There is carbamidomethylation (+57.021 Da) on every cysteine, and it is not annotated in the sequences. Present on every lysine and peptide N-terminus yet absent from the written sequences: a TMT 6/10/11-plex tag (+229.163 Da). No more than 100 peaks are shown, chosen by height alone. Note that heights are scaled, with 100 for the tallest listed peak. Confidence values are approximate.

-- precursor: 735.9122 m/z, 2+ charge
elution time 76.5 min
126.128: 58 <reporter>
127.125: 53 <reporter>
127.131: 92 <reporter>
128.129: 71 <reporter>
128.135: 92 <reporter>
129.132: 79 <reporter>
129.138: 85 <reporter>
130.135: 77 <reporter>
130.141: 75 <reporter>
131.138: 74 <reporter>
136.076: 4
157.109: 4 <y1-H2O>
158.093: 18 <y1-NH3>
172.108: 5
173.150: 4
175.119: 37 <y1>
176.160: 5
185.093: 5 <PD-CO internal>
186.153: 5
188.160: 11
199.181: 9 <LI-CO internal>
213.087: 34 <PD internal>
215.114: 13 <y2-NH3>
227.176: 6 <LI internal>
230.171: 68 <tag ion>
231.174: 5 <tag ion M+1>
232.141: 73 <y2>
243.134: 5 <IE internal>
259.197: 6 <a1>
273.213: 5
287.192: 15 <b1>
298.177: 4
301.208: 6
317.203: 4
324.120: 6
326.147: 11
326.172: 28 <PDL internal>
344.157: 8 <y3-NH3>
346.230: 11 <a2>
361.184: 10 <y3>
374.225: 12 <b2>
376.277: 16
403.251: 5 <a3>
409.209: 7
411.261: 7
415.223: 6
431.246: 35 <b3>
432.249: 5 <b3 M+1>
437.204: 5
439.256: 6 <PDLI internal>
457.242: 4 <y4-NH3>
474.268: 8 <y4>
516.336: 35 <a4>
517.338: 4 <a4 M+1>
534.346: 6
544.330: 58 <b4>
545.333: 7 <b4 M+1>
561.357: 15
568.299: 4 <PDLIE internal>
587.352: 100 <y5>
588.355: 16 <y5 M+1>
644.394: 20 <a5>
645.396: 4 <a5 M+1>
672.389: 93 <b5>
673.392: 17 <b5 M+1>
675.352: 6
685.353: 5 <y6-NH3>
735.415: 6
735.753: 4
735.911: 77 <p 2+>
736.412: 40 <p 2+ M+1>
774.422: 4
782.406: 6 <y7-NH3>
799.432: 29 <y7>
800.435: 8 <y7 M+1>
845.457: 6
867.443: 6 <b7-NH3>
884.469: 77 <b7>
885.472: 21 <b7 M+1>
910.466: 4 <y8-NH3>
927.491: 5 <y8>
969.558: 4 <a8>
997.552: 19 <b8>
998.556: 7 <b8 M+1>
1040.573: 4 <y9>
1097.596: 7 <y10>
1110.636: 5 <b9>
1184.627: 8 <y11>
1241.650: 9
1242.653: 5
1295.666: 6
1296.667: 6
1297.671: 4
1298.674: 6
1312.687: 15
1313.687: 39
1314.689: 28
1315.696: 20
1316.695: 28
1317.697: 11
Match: GSGLQPDLIEGR 99%
Modified residues: only the fixed ones; Elemental formula: C60[13C]4H108N17[15N]O21; Monoisotopic mass: 1469.8041 Da; Bonds covered: 10 of 11; Neutral mass: 1469.810 Da; Order not fixed by the main ion series: P6-D7
Another precursor seems to contribute: AAESSVAPSREELLGTK, 3+, precursor 735.09. Ions: y1 376.277, y3 534.346, b5 675.352, b6 774.422, b7 845.457, b11 1314.689

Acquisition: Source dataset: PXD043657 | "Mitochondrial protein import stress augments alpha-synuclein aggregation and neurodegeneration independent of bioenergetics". In terms of species, the sample is from Mus musculus. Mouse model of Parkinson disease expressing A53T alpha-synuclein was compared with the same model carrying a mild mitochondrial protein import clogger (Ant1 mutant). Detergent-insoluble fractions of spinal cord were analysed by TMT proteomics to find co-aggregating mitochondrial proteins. Sample conditions: material: spinal cord, Triton X-100 insoluble fraction; extract: 0.5% Triton X-100 insoluble fraction. Digest: trypsin. Spectra were acquired on Orbitrap Fusion Lumos.